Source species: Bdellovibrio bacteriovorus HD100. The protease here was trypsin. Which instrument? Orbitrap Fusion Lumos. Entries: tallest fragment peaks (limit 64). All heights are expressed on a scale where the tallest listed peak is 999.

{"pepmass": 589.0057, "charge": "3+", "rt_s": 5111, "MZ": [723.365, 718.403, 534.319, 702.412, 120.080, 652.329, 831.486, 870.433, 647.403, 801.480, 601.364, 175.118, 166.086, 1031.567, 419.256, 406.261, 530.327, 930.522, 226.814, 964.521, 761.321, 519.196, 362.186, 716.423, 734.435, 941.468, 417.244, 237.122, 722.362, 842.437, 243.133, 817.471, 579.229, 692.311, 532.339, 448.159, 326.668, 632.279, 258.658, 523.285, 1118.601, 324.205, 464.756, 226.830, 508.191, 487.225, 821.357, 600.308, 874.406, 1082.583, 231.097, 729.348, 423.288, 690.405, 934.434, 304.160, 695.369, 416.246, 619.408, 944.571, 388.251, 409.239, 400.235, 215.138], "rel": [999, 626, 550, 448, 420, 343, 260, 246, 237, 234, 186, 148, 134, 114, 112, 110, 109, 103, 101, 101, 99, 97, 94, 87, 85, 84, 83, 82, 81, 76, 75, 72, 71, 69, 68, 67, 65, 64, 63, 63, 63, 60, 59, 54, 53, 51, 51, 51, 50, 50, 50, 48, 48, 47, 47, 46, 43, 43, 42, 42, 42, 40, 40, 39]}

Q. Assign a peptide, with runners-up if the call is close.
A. [+304.2071]-TQLSTEVTALLER
Match probability: 99%

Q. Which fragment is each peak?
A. 175.12 y1 | 304.16 y2 | 417.24 y3 | 530.33 y4 | 601.36 y5 | 702.41 y6 | 801.48 y7 | 930.52 y8 | 1031.57 y9 | 1118.60 y10 | 406.26 b1 | 534.32 b2 | 647.40 b3 | 734.44 b4 | 964.52 b6 | 716.42 b4-H2O | 817.47 b5-H2O | 619.41 a3